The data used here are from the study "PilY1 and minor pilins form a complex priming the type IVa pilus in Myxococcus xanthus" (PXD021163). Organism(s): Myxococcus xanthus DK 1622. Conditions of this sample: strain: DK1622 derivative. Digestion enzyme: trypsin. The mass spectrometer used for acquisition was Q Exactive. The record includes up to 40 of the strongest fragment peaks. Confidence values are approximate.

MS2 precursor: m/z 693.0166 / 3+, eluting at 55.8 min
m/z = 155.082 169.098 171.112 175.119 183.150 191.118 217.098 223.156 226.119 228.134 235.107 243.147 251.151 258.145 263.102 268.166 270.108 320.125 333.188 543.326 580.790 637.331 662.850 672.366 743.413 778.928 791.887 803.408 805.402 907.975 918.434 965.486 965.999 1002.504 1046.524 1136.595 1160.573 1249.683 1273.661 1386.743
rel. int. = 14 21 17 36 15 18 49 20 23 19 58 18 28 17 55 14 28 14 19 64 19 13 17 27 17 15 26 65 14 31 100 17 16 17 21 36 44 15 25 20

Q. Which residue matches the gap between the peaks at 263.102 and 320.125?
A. Spacing 57.023 -> glycine (G), residue mass 57.021.

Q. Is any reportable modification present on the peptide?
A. No modifications to list.

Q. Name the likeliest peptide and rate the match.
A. FDGNSAVLINKDMEPIGTR (99%)

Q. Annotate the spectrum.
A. internal-AV = 171.112, y1+ = 175.119, internal-IN = 228.134, a2+ = 235.107, internal-NK = 243.147, internal-SAV = 258.145, b2+ = 263.102, internal-PIG = 268.166, b3+ = 320.125, y3+ = 333.188, y5+ = 543.326, y10++ = 580.790, y11++ = 637.331, y6+ = 672.366, y13++ = 743.413, y14++ = 778.928, y7+ = 803.408, y17++ = 907.975, y8+ = 918.434, y18++ = 965.486, y9+ = 1046.524, y10+ = 1160.573, y11+ = 1273.661, y12+ = 1386.743

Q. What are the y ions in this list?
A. y1, y3, y5, y6, y7, y8, y9, y10, y11, y12, y13, y14, y17 and y18.

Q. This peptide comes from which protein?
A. Large ribosomal subunit protein uL14 (rplN, Q1D765), residues 79 to 97.

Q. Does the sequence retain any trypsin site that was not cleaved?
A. The enzyme failed to cut after K11, giving a count of 1.

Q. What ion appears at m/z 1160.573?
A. m/z 1160.573: y10+, the last 10 residues (NKDMEPIGTR), charge 1+.